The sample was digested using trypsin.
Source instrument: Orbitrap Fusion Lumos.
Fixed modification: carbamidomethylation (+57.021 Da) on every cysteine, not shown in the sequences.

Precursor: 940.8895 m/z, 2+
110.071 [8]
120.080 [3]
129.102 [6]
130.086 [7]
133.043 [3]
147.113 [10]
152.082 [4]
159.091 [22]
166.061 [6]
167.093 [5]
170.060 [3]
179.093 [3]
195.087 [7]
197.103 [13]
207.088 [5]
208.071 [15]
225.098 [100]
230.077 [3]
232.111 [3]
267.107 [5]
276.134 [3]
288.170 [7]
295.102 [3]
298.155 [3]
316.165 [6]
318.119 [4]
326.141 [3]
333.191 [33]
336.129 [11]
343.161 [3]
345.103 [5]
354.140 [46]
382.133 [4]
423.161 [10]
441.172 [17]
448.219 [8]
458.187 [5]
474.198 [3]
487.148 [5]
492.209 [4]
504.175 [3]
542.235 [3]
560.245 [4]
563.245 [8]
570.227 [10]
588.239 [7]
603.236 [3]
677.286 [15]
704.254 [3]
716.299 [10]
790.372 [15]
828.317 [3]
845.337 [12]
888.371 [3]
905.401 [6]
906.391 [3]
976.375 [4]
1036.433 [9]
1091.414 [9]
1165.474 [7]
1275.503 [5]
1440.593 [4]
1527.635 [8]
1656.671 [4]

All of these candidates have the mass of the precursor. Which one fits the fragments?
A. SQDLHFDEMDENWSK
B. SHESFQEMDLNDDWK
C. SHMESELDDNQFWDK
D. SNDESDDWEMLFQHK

Pick B, SHESFQEMDLNDDWK.

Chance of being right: 0.99
Peak assignments:
immonium H: 110.071
immonium F: 120.080
y1-H2O+: 129.102
y1-NH3+: 130.086
y1+: 147.113
immonium W: 159.091
a2+: 197.103
b2-H2O+: 207.088
b2+: 225.098
int. ND: 230.077
int. HE: 267.107
int. FQ: 276.134
y2-NH3+: 316.165
a3+: 326.141
y2+: 333.191
b3-H2O+: 336.129
int. DLN: 343.161
int. NDD: 345.103
b3+: 354.140
b4-H2O+: 423.161
b4+: 441.172
y3+: 448.219
int. DLND: 458.187
int. MDLN: 474.198
int. ESFQ: 492.209
int. QEMD: 504.175
a5+: 560.245
y4+: 563.245
b5-H2O+: 570.227
b5+: 588.239
y5+: 677.286
b6+: 716.299
y6+: 790.372
b7-NH3+: 828.317
b7+: 845.337
y7-NH3+: 888.371
y7+: 905.401
b8+: 976.375
y8+: 1036.433
b9+: 1091.414
y9+: 1165.474
y11+: 1440.593
y12+: 1527.635
y13+: 1656.671